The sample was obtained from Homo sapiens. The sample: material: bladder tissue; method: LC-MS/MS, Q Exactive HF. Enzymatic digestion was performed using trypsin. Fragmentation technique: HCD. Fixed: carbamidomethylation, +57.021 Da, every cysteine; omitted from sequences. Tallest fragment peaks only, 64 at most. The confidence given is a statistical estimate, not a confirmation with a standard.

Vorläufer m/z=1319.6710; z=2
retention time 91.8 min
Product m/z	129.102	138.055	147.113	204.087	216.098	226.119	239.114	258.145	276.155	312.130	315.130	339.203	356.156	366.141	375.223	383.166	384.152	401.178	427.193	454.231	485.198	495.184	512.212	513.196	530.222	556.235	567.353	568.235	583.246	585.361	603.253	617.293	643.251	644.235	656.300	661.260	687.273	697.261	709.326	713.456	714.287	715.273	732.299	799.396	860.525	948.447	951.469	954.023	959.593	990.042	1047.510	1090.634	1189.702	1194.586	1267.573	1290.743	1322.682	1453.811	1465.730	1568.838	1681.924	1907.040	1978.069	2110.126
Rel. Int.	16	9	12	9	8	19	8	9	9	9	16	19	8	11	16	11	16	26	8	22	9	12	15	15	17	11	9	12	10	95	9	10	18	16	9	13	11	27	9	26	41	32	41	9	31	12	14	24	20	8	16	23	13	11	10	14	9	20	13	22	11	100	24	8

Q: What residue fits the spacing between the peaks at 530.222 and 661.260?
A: The spacing comes out at 131.038. That corresponds to methionine (M), residue mass 131.040.

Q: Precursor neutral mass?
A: 2637.327 Da, where the mass equals 2 times (m/z − 1.00728).

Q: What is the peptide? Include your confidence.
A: GGTNAEMAPQIDYTVMVFKPIVEK
Confidence in the match: near certain, 99%

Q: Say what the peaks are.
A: y1-H2O 129.10, y1 147.11, b3 216.10, int(PQ) 226.12, y2-H2O 258.15, y2 276.16, b4-H2O 312.13, int(NAE) 315.13, int(PQI) 339.20, y3 375.22, b5-H2O 383.17, b5-NH3 384.15, b5 401.18, int(PQID) 454.23, b6-H2O 512.21, b6-NH3 513.20, b6 530.22, y5-H2O 567.35, y5 585.36, int(PQIDY) 617.29, b7-H2O 643.25, b7-NH3 644.24, b7 661.26, y6 713.46, b8-H2O 714.29, b8-NH3 715.27, b8 732.30, y7 860.53, y16^2 954.02, y8 959.59, y9 1090.63, y10 1189.70, y11 1290.74, y12 1453.81, y13 1568.84, y14 1681.92, y16 1907.04, y17 1978.07

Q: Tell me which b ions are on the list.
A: b3, b5, b6, b7 and b8.

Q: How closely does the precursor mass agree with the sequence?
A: Compared with the calculated m/z (1319.6664), the error amounts to +3.5 ppm.